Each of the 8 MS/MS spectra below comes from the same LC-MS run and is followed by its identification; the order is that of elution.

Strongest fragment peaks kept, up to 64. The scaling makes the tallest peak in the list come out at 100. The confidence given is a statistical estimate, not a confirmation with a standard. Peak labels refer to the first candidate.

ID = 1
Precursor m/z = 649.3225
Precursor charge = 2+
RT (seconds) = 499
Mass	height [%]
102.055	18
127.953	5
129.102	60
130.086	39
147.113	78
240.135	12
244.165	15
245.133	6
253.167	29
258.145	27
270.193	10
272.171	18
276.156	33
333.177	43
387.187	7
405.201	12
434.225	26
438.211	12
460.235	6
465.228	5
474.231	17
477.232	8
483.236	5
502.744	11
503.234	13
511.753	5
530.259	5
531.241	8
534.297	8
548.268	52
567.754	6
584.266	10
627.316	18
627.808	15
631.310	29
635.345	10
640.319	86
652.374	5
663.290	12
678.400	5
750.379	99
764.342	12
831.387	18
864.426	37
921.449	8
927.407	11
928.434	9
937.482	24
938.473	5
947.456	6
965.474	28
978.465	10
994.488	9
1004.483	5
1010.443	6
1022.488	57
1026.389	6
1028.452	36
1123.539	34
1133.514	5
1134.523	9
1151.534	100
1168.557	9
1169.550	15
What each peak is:
147.11 → y1 +K
276.16 → y2 +E
333.18 → y3 +G
434.23 → y4 +T
548.27 → y5 +N
663.29 → y6 +D
764.34 → y7 +T
927.41 → y8 +Y
1028.45 → y9 +T
270.19 → b2 +LR
635.35 → b5 +TYT
750.38 → b6 +D
864.43 → b7 +N
965.47 → b8 +T
483.24 → b8++
1022.49 → b9 +G
511.75 → b9++
1151.53 → b10 +E
129.10 → y1-H2O
130.09 → y1-NH3
258.15 → y2-H2O
530.26 → y5-H2O
531.24 → y5-NH3
1010.44 → y9-H2O
584.27 → y10-NH3++
253.17 → b2-NH3
947.46 → b8-H2O
474.23 → b8-H2O++
1004.48 → b9-H2O
502.74 → b9-H2O++
503.23 → b9-NH3++
1133.51 → b10-H2O
567.75 → b10-NH3++
1123.54 → a10
640.32 → precursor-H2O++
102.06 → E immonium
Best hit: LRTYTDNTGEK - 0.99
Elemental formula: C54H88N16O21 | Calculated mass: 1296.6310 Da | Intensity explained: 77% | Bond coverage: 9 of 10 | Organism: Methanococcus maripaludis

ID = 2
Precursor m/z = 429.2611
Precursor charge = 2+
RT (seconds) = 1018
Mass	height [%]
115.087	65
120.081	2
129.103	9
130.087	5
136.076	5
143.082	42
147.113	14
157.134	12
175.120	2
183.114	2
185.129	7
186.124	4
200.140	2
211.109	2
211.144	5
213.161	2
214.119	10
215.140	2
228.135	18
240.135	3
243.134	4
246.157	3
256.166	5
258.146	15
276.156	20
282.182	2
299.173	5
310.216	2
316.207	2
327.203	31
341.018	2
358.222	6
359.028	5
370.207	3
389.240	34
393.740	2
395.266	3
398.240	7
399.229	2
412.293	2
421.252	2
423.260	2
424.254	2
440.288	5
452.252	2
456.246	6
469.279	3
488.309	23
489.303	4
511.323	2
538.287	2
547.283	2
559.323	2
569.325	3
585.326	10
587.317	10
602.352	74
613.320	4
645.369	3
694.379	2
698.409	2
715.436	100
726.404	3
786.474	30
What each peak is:
147.11 → y1 +K
276.16 → y2 +E
389.24 → y3 +I
488.31 → y4 +V
602.35 → y5 +N
715.44 → y6 +L
358.22 → y6++
786.47 → y7 +A
393.74 → y7++
143.08 → b2 +AA
256.17 → b3 +L
370.21 → b4 +N
469.28 → b5 +V
129.10 → y1-H2O
130.09 → y1-NH3
258.15 → y2-H2O
585.33 → y5-NH3
698.41 → y6-NH3
452.25 → b5-NH3
694.38 → b7-NH3
115.09 → a2
157.13 → int AL-CO
185.13 → int AL
186.12 → int NV-CO
200.14 → int LN-CO
213.16 → int VI
214.12 → int NV
215.14 → int IE-CO
228.14 → int LN
243.13 → int IE
299.17 → int ALN
327.20 → int LNV
398.24 → int ALNV
440.29 → int LNVI
456.25 → int NVIE
Best hit: AALNVIEK - 0.99
Elemental formula: C38H68N10O12 | Calculated mass: 856.5018 Da | Intensity explained: 87% | Bond coverage: 7 of 7 | Organism: Methanococcus maripaludis

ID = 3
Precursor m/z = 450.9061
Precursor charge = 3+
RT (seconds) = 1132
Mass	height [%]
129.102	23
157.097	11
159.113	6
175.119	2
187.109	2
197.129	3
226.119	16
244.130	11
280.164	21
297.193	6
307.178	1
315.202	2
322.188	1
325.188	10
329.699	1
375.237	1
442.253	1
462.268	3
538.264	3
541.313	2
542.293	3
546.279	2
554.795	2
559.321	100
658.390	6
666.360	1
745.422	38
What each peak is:
175.12 → y1 +R
322.19 → y2 +F
226.12 → y3++ +E
538.26 → y4 +S
666.36 → y5 +K
554.80 → y9++
546.28 → y9-NH3++
Best hit: ELNNTLKSEFR - 0.90
Elemental formula: C58H95N17O20 | Calculated mass: 1349.6939 Da | Intensity explained: 10% | Bond coverage: 6 of 10 | Organism: Methanococcus maripaludis
Probable co-eluting peptide: GVSVPSISR/2 at m/z 451.26, with b2 157.10, b3 244.13, y3 375.24, y4 462.27, y5 559.32, y6 658.39, y7 745.42

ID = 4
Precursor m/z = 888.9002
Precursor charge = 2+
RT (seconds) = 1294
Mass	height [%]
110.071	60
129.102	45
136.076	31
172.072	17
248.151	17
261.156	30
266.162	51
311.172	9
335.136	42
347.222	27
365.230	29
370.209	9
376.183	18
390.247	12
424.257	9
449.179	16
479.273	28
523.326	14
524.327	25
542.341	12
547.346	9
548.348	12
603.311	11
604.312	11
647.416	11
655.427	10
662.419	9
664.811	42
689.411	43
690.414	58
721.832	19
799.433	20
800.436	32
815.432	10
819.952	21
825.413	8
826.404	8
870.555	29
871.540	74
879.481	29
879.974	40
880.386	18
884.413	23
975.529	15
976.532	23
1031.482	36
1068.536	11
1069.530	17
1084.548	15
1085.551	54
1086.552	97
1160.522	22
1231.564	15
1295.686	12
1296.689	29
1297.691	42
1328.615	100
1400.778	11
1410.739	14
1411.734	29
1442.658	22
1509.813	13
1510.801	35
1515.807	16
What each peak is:
390.25 → y3 +KSR
884.41 → y7
1031.48 → y8 +F
1160.52 → y9 +E
1231.56 → y10 +A
1328.62 → y11 +P
664.81 → y11++
1442.66 → y12 +N
721.83 → y12++
172.07 → b2 +NG
335.14 → b3 +Y
449.18 → b4 +N
880.39 → precursor-NH3++
136.08 → Y immonium
Best hit: NGYNPAEFSEYDKSR - 0.99
Elemental formula: C77H109N21O28 | Calculated mass: 1775.7751 Da | Intensity explained: 25% | Bond coverage: 8 of 14 | Organism: Methanococcus maripaludis

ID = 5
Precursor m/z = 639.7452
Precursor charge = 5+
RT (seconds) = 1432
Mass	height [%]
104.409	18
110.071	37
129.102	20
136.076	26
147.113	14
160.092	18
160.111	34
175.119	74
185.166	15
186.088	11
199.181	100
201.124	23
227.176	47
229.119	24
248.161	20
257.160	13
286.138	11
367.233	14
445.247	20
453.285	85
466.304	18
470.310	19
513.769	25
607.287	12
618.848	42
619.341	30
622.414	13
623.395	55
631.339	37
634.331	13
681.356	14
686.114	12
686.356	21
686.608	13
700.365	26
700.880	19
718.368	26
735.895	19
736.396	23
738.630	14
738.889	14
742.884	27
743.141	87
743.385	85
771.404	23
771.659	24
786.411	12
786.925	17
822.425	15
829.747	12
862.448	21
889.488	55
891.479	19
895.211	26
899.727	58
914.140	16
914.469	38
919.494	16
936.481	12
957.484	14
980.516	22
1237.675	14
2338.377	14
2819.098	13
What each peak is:
147.11 → y1 +K
248.16 → y2 +T
889.49 → y8
445.25 → y8++
513.77 → y9++ +H
618.85 → y11++ +PI
700.37 → y12++ +Y
735.90 → y13++ +A
786.41 → y14++ +T
936.48 → y17++ +GNE
914.14 → y25+++
227.18 → b2 +II
129.10 → y1-H2O
199.18 → a2
286.14 → int VEG
470.31 → int VNKK
110.07 → H immonium
136.08 → Y immonium
736.40 → y13++ isotope
914.47 → y25+++ isotope
Best hit: IIVEGVVNKKQDGNETAYPIHPSNVMITK - 0.90
Elemental formula: C141H232N38O44S | Calculated mass: 3193.6805 Da | Intensity explained: 34% | Bond coverage: 11 of 28 | Organism: Methanococcus maripaludis

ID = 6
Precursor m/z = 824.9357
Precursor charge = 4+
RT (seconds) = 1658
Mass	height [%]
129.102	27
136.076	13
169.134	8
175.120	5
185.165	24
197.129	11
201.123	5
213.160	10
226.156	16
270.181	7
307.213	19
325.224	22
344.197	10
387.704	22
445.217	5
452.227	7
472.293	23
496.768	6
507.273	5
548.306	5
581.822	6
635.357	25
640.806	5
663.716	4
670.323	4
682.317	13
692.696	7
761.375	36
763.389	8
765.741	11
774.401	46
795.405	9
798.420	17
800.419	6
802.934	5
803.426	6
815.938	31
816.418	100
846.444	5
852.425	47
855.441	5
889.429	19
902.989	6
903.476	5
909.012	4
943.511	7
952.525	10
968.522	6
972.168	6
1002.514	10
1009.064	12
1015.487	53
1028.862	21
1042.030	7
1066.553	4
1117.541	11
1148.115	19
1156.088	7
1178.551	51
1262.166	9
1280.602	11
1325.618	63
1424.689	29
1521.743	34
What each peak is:
548.31 → y5
774.40 → y7 +PE
387.70 → y7++
889.43 → y8 +D
445.22 → y8++
1002.51 → y9 +I
1117.54 → y10 +D
1280.60 → y11 +Y
640.81 → y11++
972.17 → y28+++
1028.86 → y30+++ +GL
1066.55 → y31+++ +L
213.16 → b2 +VL
270.18 → b3 +G
496.77 → b10++
581.82 → b12++ +LG
909.01 → b19++
952.53 → b20++ +S
635.36 → b20+++
1009.06 → b21++ +I
1148.12 → b23++ +YD
765.74 → b23+++
1262.17 → b25++ +ID
129.10 → y1-H2O
943.51 → b20-H2O++
185.17 → a2
136.08 → Y immonium
Best hit: VLGLSGDRGHLGVGAKADISIYDIDPEEKSGK - 0.90
Elemental formula: C143H234N40O49 | Calculated mass: 3295.7048 Da | Intensity explained: 34% | Bond coverage: 14 of 31 | Organism: Methanococcus maripaludis
Probable co-eluting peptide: KPVFYYGLTENYR/2 at m/z 825.42, with y1 175.12, b2 226.16, b3 325.22, y3 452.23, b4 472.29, y5 682.32, y6 795.41, b6 798.42, y7 852.43, b7 855.44, b8 968.52, y8 1015.49, y9 1178.55, y10 1325.62, y11 1424.69, y12 1521.74

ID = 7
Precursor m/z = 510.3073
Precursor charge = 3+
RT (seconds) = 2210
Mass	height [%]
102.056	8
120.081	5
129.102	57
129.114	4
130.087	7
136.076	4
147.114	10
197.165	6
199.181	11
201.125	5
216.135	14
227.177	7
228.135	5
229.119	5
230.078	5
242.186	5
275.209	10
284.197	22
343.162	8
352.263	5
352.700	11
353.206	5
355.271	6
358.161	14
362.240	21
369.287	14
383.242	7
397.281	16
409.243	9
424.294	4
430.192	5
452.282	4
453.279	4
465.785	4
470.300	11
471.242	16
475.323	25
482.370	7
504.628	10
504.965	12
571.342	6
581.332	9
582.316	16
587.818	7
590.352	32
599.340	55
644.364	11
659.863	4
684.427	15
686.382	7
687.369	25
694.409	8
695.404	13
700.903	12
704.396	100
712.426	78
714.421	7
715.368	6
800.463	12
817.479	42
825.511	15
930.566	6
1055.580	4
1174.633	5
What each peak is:
147.11 → y1 +K
275.21 → y2 +K
362.24 → y3 +S
475.32 → y4 +L
590.35 → y5 +D
704.40 → y6 +N
352.70 → y6++
817.48 → y7 +L
409.24 → y7++
930.57 → y8 +L
465.79 → y8++
1174.63 → y10 +DE
587.82 → y10++
644.36 → y11++ +L
700.90 → y12++ +L
242.19 → b2 +KL
355.27 → b3 +L
470.30 → b4 +D
599.34 → b5 +E
712.43 → b6 +L
825.51 → b7 +L
129.10 → y1-H2O
130.09 → y1-NH3
686.38 → y6-H2O
687.37 → y6-NH3
800.46 → y7-NH3
452.28 → b4-H2O
581.33 → b5-H2O
582.32 → b5-NH3
694.41 → b6-H2O
695.40 → b6-NH3
571.34 → a5
684.43 → a6
504.63 → precursor-NH3+++
199.18 → int LL-CO
201.13 → int LS
216.14 → int SK
227.18 → int LL
228.14 → int LN
229.12 → int LD
230.08 → int ND
343.16 → int LND
358.16 → int LDE
430.19 → int NDLS
471.24 → int LLDE
102.06 → E immonium
504.97 → precursor-NH3+++ isotope
Best hit: KLLDELLNDLSKK - 0.99
Elemental formula: C68H121N17O22 | Calculated mass: 1527.8872 Da | Intensity explained: 86% | Bond coverage: 12 of 12 | Organism: Methanococcus maripaludis

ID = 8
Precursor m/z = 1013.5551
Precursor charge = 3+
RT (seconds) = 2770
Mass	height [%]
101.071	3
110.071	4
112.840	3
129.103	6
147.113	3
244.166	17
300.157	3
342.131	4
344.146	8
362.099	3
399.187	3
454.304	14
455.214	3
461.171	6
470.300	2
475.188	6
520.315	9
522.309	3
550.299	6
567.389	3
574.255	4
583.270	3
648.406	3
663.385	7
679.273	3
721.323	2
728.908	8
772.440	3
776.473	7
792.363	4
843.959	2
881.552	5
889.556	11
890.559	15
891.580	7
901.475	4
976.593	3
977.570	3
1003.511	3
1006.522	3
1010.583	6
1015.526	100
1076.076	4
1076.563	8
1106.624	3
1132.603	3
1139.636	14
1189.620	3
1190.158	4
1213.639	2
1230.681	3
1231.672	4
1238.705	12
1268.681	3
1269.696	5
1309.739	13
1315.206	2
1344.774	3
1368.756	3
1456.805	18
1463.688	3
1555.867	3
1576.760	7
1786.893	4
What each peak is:
147.11 → y1 +K
520.32 → y4 +PYL
648.41 → y5 +K
976.59 → y8 +SQI
1268.68 → y10 +YE
300.16 → b3 +ADI
550.30 → b5 +IH
663.39 → b6 +I
776.47 → b7 +L
889.56 → b8 +I
1230.68 → b11 +PDE
129.10 → y1-H2O
522.31 → a5
101.07 → Q immonium
110.07 → H immonium
Best hit: ADIIHILIPDELQAEVYESQIKPYLK - 0.90
Elemental formula: C141H224N32O42 | Calculated mass: 3037.6376 Da | Intensity explained: 17% | Bond coverage: 11 of 25 | Organism: Methanococcus maripaludis

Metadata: Organisms in this study: Nitratidesulfovibrio vulgaris str. Hildenborough and Methanococcus maripaludis S2. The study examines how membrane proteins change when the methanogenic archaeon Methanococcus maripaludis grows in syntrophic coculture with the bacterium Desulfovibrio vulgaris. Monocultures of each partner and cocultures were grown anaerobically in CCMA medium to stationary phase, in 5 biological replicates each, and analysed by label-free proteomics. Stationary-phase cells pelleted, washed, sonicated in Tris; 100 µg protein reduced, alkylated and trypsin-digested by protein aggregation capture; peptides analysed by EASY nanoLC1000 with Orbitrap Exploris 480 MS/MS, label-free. Protease used: trypsin. Fragmentation by HCD; spectra measured on Orbitrap Exploris 480.